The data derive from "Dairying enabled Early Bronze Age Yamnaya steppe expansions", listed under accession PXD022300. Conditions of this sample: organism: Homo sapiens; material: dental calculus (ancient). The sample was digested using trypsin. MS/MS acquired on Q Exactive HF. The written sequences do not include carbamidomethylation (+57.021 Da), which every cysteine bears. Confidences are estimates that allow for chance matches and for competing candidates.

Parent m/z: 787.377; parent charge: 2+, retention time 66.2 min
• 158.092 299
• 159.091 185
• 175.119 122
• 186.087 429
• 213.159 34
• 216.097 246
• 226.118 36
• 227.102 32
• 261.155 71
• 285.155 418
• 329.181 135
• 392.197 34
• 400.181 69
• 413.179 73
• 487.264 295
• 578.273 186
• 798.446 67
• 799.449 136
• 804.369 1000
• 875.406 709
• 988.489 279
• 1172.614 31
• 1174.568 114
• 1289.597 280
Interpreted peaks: {"158.092": "a2", "159.091": "W immonium", "186.087": "b2", "227.102": "PE internal", "261.155": "y2", "285.155": "b3", "392.197": "y3", "400.181": "b4", "413.179": "PEW internal", "578.273": "y4", "804.369": "y6", "875.406": "y7", "988.489": "y8", "1174.568": "y9", "1289.597": "y10"}
Best candidate: NAVDWLAPEWMNK, probability 99%
Modifications: none | Order not fixed by the main ion series: N1-A2, P8-E9, N12-K13